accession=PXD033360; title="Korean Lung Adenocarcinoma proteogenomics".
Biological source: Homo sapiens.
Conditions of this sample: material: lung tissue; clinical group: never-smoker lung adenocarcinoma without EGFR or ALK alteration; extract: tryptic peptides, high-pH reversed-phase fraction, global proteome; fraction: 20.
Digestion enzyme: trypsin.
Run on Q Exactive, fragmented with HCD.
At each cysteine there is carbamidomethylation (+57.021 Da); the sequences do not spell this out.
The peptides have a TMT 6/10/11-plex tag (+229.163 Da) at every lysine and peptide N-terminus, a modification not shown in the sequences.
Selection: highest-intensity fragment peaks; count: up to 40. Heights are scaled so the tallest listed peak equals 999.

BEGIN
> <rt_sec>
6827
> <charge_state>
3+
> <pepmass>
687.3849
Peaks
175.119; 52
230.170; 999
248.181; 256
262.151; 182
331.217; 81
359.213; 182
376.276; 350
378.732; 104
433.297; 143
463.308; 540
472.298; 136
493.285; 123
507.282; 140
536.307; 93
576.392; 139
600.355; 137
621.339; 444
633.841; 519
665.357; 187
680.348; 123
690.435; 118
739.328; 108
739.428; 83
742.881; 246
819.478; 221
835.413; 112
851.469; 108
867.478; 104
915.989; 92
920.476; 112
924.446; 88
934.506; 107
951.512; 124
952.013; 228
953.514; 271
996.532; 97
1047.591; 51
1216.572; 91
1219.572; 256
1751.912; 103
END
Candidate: EIQRQELDENISK (prob. 0.99)
Molecular formula: C82[13C]8H152N22[15N]2O30
Monoisotopic mass: 2059.1315 Da
Mass error: +0.7 ppm
Share of listed intensity explained: 56%
Bonds covered: 11 of 12
Species: Homo sapiens
Measured neutral mass: 2059.133 Da
Order taken from the database: Q5-E6
Annotated peaks: [(230.170, "whole tag"), (463.308, "y2"), (621.339, "b8^2"), (376.276, "y1"), (742.881, "b10^2"), (819.478, "y5"), (359.213, "b1"), (507.282, "b6^2"), (576.392, "y3"), (600.355, "b3"), (472.298, "b2"), (690.435, "y4"), (851.469, "y12^2"), (934.506, "y6"), (378.732, "b4^2"), (996.532, "b6-NH3"), (739.428, "b4-NH3"), (331.217, "a1"), (1047.591, "y7")]